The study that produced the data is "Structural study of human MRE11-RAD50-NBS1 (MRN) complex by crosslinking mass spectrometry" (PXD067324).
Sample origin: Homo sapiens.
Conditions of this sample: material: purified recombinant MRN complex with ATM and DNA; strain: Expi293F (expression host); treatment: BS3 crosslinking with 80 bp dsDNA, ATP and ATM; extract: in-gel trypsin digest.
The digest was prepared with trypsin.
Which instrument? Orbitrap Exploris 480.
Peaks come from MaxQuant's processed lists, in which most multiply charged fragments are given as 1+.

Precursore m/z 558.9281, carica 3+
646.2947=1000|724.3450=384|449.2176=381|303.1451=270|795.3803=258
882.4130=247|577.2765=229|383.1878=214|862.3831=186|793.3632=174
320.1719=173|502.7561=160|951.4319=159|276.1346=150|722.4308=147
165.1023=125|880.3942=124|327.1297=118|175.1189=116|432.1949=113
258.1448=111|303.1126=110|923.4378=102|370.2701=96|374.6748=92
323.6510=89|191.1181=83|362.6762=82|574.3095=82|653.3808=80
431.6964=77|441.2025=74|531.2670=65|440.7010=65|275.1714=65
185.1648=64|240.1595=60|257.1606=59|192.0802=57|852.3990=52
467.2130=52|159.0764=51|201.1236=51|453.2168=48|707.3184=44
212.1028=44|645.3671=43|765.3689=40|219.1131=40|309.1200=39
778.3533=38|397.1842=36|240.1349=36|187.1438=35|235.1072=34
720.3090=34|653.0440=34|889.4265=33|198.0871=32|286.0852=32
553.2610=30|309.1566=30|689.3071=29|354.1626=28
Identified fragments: y2 at 275.1714, y3 at 449.2176, y4 at 577.2765, y5 at 724.3450, y5++ at 362.6762, y6 at 795.3803, y7 at 882.4130, b2 at 320.1719, b4 at 531.2670, b5 at 646.2947, b5++ at 323.6510, b6 at 793.3632, b6++ at 397.1842, b7 at 880.3942, b7++ at 440.7010, b8 at 951.4319, y2-H2O at 257.1606, y2-NH3 at 258.1448, y3-NH3 at 432.1949, y5-NH3 at 707.3184, y5-NH3++ at 354.1626, y6-NH3 at 778.3533, b2-NH3 at 303.1451, b7-H2O at 862.3831, b7-H2O++ at 431.6964, b8-H2O++ at 467.2130, a6 at 765.3689, a7 at 852.3990, a8 at 923.4378, internal-SA at 159.0764, internal-AF-CO at 191.1181, internal-PN at 212.1028, internal-AF at 219.1131, internal-FS at 235.1072, internal-FQ at 276.1346, internal-QC[Propionamide] at 303.1126, internal-PND at 327.1297, internal-FSAF at 453.2168
Peptide call: YRPNDFSAFQC[Propionamide]QK (90%)
Molecular formula: C74H107N21O22S
Matched intensity: 75%
Bonds covered: 9 of 12
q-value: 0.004
Protein's organism: Homo sapiens
Observed mass: 1673.762 Da